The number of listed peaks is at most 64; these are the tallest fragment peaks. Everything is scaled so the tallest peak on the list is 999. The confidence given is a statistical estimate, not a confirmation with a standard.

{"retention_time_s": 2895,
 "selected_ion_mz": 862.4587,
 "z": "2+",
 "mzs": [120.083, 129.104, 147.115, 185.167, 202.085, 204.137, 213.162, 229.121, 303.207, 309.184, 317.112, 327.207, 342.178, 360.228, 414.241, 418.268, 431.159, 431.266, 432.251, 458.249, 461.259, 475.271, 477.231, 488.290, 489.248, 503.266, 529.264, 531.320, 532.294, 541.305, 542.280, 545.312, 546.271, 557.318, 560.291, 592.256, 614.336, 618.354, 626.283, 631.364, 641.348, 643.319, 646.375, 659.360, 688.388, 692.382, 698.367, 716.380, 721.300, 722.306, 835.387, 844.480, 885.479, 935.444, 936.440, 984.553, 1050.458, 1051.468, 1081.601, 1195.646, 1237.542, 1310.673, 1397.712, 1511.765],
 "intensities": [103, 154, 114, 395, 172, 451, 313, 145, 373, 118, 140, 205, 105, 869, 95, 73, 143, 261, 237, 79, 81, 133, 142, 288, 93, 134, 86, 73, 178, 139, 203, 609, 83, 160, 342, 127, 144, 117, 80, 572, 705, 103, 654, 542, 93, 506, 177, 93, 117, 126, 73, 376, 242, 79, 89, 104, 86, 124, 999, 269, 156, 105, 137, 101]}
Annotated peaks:
1081.601	y11
204.137	y2
185.167	a2
303.207	y3
213.162	b2
1195.646	y12
885.479	y9
432.251	y4
327.207	b3
532.294	y11-H2O(2+)
129.104	y1-H2O
431.159	NSDN internal
317.112	NSD internal
541.305	y11(2+)
1397.712	y14
618.354	y6
147.115	y1
1310.673	y13
984.553	y10
643.319	b6
1511.765	y15
414.241	b4
529.264	b5
626.283	b6-NH3
531.320	y5
Best candidate: IVNSDNPVD[-18.0106]GISVEVGK (probable)
Molecular formula: C74H122N20O27
Monoisotopic mass: 1722.8788 Da
Error: +13.9 ppm
Intensity explained: 37%
Bond coverage: 13 of 16
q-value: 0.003
Order taken from the database: I1-V2, D9-I11

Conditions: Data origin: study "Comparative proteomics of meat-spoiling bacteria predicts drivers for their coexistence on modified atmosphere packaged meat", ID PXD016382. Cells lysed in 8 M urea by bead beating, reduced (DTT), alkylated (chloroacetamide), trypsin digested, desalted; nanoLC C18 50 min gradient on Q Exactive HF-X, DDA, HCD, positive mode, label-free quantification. Protein digestion was performed with trypsin. Acquisition details: instrument Q Exactive HF-X, fragmentation HCD.